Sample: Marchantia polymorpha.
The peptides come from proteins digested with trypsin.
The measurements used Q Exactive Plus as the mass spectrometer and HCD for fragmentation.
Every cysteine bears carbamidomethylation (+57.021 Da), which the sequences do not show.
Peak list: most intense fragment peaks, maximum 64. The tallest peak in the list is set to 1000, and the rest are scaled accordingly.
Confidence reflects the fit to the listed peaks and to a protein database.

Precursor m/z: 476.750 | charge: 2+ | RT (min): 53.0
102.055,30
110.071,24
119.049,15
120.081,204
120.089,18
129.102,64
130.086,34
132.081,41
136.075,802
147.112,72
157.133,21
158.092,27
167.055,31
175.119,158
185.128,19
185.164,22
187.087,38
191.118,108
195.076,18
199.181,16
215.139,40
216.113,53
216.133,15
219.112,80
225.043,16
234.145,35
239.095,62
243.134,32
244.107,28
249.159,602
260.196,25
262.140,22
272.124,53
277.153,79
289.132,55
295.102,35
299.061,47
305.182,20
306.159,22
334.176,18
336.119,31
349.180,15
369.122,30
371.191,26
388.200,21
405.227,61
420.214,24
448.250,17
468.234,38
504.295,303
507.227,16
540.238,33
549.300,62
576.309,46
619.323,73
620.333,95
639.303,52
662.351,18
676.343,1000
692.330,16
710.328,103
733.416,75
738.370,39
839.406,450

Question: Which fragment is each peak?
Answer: 136.075: Y immonium; 158.092: y1-NH3+; 175.119: y1+; 249.159: a2+; 272.124: internal GDV; 277.153: b2+; 289.132: y2-NH3+; 306.159: y2+; 334.176: b3+; 336.119: internal YGD; 371.191: internal GDVV; 388.200: y3-NH3+; 405.227: y3+; 468.234: precursor-NH3++; 504.295: y4+; 619.323: y5+; 676.343: y6+; 839.406: y7+

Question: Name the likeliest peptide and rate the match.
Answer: LYGDVVMR (prob. 99%)

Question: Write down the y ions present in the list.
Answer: y1, y2, y3, y4, y5, y6 and y7.